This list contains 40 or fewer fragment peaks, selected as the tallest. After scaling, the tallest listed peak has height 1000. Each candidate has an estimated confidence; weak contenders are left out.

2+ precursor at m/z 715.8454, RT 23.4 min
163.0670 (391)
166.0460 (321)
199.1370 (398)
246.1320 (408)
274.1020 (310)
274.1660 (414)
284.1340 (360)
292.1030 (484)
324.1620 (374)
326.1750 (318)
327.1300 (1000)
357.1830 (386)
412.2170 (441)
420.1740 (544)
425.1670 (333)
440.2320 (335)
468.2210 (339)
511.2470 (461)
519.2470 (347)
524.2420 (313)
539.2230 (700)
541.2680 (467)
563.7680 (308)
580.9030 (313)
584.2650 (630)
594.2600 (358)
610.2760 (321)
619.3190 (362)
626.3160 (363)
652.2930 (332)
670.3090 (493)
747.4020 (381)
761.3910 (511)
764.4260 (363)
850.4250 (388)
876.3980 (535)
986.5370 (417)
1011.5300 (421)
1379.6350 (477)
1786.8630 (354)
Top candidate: ETPDNILEVQESG
Reliability: high, 90%
Next best: none in contention
Chemical formula: C59H95N15O26
Error: +13.3 ppm
Bonds covered: 5 of 12
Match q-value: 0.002
Source protein: Fc receptor-like protein 5 (FCRL5, Q96RD9)
Residues: 69-81
Taxon: Homo sapiens
Measured neutral mass: 1429.676 Da
Fragment ions: y(2) (163.0670); y(3) (292.1030); y(4) (420.1740); y(5) (519.2470); y(7) (761.3910); b(6) (670.3090); b(9) (1011.5300); y(3)-H2O (274.1020); b(4)-H2O (425.1670); b(5)-H2O (539.2230); b(6)-H2O (652.2930); int PDN (327.1300); int EVQ (357.1830)

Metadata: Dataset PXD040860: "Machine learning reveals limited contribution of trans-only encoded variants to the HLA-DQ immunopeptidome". The sample analysed here came from Homo sapiens. Sample details: run type: fraction series; strain: IHW09075; material: HLA-homozygous B lymphoblastoid cells; medium: RPMI with 15% fetal bovine serum and sodium pyruvate; extract: HLA-DQ-bound peptides (SPVL3 antibody affinity eluate); fraction: RP-HPLC fraction 20. Protease digestion: not performed. Tandem mass spectra were obtained on TripleTOF 5600.